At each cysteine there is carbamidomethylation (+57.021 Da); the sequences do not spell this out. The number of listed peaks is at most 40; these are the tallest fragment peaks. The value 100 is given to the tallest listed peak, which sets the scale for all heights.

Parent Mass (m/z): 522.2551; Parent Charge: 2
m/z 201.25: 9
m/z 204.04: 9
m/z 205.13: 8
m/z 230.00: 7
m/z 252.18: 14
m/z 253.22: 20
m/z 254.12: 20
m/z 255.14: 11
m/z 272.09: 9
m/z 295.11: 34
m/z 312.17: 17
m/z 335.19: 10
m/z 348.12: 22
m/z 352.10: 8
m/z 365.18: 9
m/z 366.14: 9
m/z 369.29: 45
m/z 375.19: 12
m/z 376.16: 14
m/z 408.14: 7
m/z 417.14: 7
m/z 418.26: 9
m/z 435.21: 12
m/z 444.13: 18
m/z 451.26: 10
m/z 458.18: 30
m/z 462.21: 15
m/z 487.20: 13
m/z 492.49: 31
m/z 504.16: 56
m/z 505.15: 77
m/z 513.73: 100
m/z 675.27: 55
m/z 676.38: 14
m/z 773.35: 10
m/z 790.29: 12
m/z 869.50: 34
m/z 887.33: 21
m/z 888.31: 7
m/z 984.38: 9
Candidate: RPDYHAER [0.99]
Modified residues: none
Formula: C44H66N16O14
Monoisotopic mass: 1042.4944 Da
Precursor error: +1.2 ppm
Share of listed intensity explained: 33%
Identified fragments:
m/z 201.25: 9 (n/a)
m/z 204.04: 9 (n/a)
m/z 205.13: 8 (n/a)
m/z 230.00: 7 (n/a)
m/z 252.18: 14 (n/a)
m/z 253.22: 20 (n/a)
m/z 254.12: 20 (b2)
m/z 255.14: 11 (n/a)
m/z 272.09: 9 (n/a)
m/z 295.11: 34 (n/a)
m/z 312.17: 17 (n/a)
m/z 335.19: 10 (b5++)
m/z 348.12: 22 (n/a)
m/z 352.10: 8 (b3-NH3)
m/z 365.18: 9 (n/a)
m/z 366.14: 9 (n/a)
m/z 369.29: 45 (b3)
m/z 375.19: 12 (y3)
m/z 376.16: 14 (n/a)
m/z 408.14: 7 (n/a)
m/z 417.14: 7 (n/a)
m/z 418.26: 9 (n/a)
m/z 435.21: 12 (b7++ or y7-H2O++)
m/z 444.13: 18 (y7++)
m/z 451.26: 10 (n/a)
m/z 458.18: 30 (n/a)
m/z 462.21: 15 (n/a)
m/z 487.20: 13 (n/a)
m/z 492.49: 31 (n/a)
m/z 504.16: 56 (n/a)
m/z 505.15: 77 (n/a)
m/z 513.73: 100 (n/a)
m/z 675.27: 55 (y5)
m/z 676.38: 14 (y5 isotope)
m/z 773.35: 10 (y6-NH3)
m/z 790.29: 12 (y6)
m/z 869.50: 34 (b7)
m/z 887.33: 21 (y7)
m/z 888.31: 7 (y7 isotope)
m/z 984.38: 9 (n/a)

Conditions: The biological material was derived from Bacillus subtilis subsp. subtilis NCIB 3610 = ATCC 6051 = DSM 10. The peptides come from proteins digested with trypsin. Ion dissociation was performed by HCD. Fragment tolerance: 0.5 m/z.